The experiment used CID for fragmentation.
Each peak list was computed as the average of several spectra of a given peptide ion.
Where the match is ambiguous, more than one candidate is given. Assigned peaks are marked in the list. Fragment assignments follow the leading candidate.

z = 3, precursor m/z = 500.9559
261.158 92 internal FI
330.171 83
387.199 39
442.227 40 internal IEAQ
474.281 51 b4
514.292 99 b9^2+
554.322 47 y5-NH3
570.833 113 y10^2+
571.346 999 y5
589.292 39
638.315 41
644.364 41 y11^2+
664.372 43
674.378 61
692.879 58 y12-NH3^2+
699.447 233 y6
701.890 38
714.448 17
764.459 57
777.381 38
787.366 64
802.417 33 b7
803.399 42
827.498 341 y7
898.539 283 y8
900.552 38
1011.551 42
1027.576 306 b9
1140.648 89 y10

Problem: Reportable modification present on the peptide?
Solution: No reportable modification.

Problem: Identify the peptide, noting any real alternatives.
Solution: VNFIEAQKPVLSR (99%)

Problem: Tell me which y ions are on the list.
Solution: y5, y6, y7, y8, y10 and y11.

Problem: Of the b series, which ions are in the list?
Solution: b4, b7 and b9.

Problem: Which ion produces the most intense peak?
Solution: The peak at m/z 571.346 is the ion y5, which here means the last 5 residues (PVLSR), charge 1+.